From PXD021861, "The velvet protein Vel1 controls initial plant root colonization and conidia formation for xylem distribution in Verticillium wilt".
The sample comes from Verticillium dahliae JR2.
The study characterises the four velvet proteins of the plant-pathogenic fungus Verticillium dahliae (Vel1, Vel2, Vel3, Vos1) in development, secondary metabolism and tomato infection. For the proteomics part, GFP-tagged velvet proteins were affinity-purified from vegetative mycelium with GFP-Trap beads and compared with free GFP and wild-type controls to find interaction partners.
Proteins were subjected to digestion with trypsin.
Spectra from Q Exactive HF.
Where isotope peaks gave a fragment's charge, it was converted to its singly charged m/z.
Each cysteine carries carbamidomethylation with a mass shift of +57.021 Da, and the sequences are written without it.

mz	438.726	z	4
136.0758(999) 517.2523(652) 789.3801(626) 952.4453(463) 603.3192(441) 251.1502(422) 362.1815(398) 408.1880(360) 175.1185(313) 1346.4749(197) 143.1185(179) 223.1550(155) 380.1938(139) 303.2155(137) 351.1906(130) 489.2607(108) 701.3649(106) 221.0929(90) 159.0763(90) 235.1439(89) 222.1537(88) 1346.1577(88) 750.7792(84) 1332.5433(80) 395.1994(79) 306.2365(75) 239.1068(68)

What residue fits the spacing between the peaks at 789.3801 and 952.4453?
Here the gap is 163.0652, a match for tyrosine (Y) with its residue mass of 163.0633.

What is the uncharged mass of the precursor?
Taking the proton mass 1.00728 off the m/z and then multiplying by 4 gives 1750.875 Da.

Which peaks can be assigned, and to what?
175.1185 [y_1] | 303.2155 [y_2] | 603.3192 [y_5] | 789.3801 [y_7] | 395.1994 [y_7^2] | 952.4453 [y_8] | 251.1502 [b_2] | 380.1938 [b_3] | 517.2523 [b_4] | 701.3649 [b_6] | 351.1906 [b_6^2] | 362.1815 [b_3-H2O] | 223.1550 [a_2] | 489.2607 [a_4] | 221.0929 [int(YG)] | 136.0758 [imm. Y]

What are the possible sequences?
HLEHIAVYGEGNEKR, confident